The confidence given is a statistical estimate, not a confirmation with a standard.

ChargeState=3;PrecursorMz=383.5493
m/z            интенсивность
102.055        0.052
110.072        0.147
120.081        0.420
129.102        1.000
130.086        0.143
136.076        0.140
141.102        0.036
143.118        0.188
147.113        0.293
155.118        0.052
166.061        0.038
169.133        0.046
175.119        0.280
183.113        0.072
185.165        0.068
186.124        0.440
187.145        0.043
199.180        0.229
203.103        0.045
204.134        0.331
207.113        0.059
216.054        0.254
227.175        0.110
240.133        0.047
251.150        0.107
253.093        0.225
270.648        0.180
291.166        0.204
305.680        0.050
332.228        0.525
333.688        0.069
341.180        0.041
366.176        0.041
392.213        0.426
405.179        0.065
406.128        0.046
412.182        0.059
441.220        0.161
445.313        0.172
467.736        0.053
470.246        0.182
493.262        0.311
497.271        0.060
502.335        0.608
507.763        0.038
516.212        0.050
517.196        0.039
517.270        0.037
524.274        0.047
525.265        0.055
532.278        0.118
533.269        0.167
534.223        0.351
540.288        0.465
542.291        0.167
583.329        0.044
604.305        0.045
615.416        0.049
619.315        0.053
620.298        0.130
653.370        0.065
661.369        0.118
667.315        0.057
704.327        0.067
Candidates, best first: {"KM[Oxidation]EELGIGKK": "confident, 98%"}
Modified residues: oxidation on M2
Elemental formula: C49H89N13O16S
Theoretical neutral mass: 1147.6271 Da
Precursor error: -0.9 ppm
Bond coverage: 6 of 9
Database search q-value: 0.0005
Fragment ions: 102.055 E immonium; 129.102 y1-18; 130.086 y1-17; 147.113 y1; 332.228 y3; 341.180 b3-64; 405.179 b3; 406.128 int. M[Oxidation]EE; 445.313 y4; 502.335 y5; 516.212 b4-18; 517.196 b4-17; 534.223 b4; 615.416 y6; 704.327 b6

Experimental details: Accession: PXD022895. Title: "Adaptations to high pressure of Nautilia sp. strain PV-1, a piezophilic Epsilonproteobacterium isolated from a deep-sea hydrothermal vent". The sample under study is from Nautilia sp. PV-1. Experimental condition: strain: PV-1; material: cells; genome: NZ_CP026530. The sample was digested using trypsin. For these measurements the instrument was Q Exactive HF.